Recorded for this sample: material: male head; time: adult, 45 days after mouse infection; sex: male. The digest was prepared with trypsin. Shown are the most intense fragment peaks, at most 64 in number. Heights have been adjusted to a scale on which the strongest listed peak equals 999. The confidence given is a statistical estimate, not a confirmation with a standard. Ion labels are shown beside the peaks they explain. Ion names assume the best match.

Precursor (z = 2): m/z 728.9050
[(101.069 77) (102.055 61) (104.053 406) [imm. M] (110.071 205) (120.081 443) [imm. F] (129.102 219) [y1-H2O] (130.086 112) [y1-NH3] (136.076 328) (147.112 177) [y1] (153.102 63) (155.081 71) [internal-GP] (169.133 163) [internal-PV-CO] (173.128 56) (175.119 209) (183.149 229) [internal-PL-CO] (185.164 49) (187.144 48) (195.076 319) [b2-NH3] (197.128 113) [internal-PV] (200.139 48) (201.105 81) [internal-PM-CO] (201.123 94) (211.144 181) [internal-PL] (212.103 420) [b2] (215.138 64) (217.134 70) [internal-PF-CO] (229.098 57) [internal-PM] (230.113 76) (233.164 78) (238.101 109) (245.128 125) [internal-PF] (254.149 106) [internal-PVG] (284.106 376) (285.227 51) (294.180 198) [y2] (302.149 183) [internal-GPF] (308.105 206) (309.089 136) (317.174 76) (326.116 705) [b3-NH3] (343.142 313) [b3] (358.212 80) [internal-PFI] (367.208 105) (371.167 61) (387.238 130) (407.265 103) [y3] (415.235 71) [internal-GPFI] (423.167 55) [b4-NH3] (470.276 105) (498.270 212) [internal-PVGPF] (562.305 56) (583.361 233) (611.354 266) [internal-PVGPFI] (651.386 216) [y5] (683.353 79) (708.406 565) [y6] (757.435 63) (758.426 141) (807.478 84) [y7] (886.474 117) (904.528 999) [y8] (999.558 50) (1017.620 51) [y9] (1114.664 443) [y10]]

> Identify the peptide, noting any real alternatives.
NPMPLPVGPFIFK
How sure: high
Alternatives: none in contention